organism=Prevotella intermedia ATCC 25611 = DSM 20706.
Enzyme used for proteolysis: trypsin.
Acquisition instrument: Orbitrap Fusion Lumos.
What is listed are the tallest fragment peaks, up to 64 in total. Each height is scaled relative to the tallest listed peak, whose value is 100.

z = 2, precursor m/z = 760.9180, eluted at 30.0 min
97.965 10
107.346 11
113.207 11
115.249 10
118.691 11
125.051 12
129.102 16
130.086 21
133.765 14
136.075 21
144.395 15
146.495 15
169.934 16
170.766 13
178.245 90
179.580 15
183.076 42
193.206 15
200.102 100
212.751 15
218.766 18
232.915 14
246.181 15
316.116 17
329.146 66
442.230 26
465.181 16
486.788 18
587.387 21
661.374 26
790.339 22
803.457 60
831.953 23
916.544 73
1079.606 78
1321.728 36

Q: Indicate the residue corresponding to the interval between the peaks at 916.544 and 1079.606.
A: The match is tyrosine (Y): gap 163.062, residue mass 163.063.

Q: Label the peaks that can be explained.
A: y2 at 246.18, y6 at 587.39, y8 at 803.46, y9 at 916.54, y10 at 1079.61, y12 at 1321.73, y12++ at 661.37, b2 at 200.10, b3 at 329.15, b4 at 442.23, y1-H2O at 129.10, y1-NH3 at 130.09, b2-NH3 at 183.08, Imm-Y at 136.08

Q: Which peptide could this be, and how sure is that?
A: {"AQELYLTDKAAAVK": "near certain, 99%"}